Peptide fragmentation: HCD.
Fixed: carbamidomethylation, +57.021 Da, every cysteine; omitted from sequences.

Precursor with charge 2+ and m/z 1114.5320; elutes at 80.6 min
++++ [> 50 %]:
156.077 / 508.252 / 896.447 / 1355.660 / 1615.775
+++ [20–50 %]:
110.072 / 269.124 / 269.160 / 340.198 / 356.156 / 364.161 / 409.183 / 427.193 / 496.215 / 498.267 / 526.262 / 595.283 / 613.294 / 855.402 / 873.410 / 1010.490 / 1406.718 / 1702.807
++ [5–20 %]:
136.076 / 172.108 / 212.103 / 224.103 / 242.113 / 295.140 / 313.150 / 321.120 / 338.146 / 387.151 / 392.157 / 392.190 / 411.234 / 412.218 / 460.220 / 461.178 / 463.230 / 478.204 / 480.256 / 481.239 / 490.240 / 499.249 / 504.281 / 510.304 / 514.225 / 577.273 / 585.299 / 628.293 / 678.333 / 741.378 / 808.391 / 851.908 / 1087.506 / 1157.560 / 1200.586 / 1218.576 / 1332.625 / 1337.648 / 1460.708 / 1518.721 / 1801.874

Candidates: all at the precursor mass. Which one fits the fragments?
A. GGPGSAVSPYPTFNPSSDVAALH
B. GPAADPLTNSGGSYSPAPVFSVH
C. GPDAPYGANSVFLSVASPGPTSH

Candidate A. b and y ion matches: 25 for A, 1 for B and 2 for C.

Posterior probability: 99%
Peaks accounted for:
m/z 110.07: imm H
m/z 136.08: imm Y
m/z 156.08: y1
m/z 212.10: b3
m/z 224.10: PGS-H2O internal
m/z 242.11: PGS internal
m/z 269.12: b4
m/z 269.16: y2
m/z 313.15: PGSA internal
m/z 338.15: b5-H2O
m/z 340.20: y3
m/z 356.16: b5
m/z 387.15: PSSD internal
m/z 409.18: b6-H2O
m/z 411.23: y4
m/z 412.22: PGSAV internal
m/z 427.19: b6
m/z 460.22: PTFN internal
m/z 498.27: a7
m/z 499.25: PGSAVS internal
m/z 508.25: b7-H2O
m/z 510.30: y5
m/z 526.26: b7
m/z 585.30: a8
m/z 595.28: b8-H2O
m/z 613.29: b8
m/z 678.33: y13 2+
m/z 808.39: y15 2+
m/z 851.91: y16 2+
m/z 855.40: b10-H2O
m/z 873.41: b10
m/z 896.45: y9
m/z 1010.49: y10
m/z 1157.56: y11
m/z 1218.58: b13
m/z 1332.63: b14
m/z 1337.65: y13-H2O
m/z 1355.66: y13
m/z 1518.72: y14
m/z 1615.78: y15
m/z 1702.81: y16
m/z 1801.87: y17